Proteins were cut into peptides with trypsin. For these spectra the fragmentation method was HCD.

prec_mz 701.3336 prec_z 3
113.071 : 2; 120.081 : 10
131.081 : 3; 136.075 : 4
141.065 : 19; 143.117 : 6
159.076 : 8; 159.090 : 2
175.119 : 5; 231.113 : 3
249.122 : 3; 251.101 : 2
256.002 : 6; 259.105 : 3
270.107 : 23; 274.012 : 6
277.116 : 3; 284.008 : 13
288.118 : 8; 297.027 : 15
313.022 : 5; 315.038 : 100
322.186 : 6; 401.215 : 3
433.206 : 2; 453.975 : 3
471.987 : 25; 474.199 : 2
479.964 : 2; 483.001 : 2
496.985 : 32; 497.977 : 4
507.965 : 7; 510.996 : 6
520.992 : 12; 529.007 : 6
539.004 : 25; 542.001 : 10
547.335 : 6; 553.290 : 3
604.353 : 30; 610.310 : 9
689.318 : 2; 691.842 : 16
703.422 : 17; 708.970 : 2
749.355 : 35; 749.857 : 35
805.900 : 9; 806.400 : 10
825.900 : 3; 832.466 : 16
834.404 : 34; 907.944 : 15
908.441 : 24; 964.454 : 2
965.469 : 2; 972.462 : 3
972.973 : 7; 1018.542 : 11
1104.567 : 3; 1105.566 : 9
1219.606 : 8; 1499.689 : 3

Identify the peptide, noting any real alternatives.
GTEFGIDYNSWEVGPKFR
Confidence in the match: high, 99%
Not ruled out: -

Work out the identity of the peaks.
immonium F at 120.081, a2 at 131.081, immonium Y at 136.075, b2-H2O at 141.065, b2 at 159.076, immonium W at 159.090, y1 at 175.119, EF-CO internal at 249.122, EF-H2O internal at 259.105, b3-H2O at 270.107, EF internal at 277.116, b3 at 288.118, y2 at 322.186, FGID internal at 433.206, b5-H2O at 474.199, y4 at 547.335, y9^2 at 553.290, y5 at 604.353, y10^2 at 610.310, y11^2 at 691.842, y6 at 703.422, y12^2 at 749.355, y12^2 13C at 749.857, y13^2 at 805.900, y13^2 13C at 806.400, y14-NH3^2 at 825.900, y7 at 832.466, y14^2 at 834.404, y15^2 at 907.944, y15^2 13C at 908.441, b17^2 at 964.454, y16^2 at 972.462, y8 at 1018.542, y9 at 1105.566, y10 at 1219.606

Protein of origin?
Protein AAR2 homolog (AAR2, Q9Y312), residues 29 to 46.

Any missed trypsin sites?
Cleavage was missed after K16, for a total of 1.